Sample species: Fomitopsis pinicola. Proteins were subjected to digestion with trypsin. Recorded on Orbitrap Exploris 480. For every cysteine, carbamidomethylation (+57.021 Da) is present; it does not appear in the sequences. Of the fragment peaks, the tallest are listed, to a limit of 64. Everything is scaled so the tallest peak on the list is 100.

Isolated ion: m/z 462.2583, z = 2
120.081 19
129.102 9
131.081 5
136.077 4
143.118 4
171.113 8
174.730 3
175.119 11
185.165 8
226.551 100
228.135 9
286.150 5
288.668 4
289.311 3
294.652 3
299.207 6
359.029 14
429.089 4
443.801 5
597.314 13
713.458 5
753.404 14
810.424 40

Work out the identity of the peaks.
- y1 +R, 175.119
- y4 +FFQ, 597.314
- y6 +GV, 753.404
- y7 +G, 810.424
- b2 +IG, 171.113
- b3 +G, 228.135
- y2-NH3, 286.150
- a2, 143.118
- imm(F), 120.081

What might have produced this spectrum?
#1 IGGVFFQR, 99%

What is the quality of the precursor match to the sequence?
Theoretical m/z 462.2585; mass error -0.5 ppm.

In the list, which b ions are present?
b2 and b3.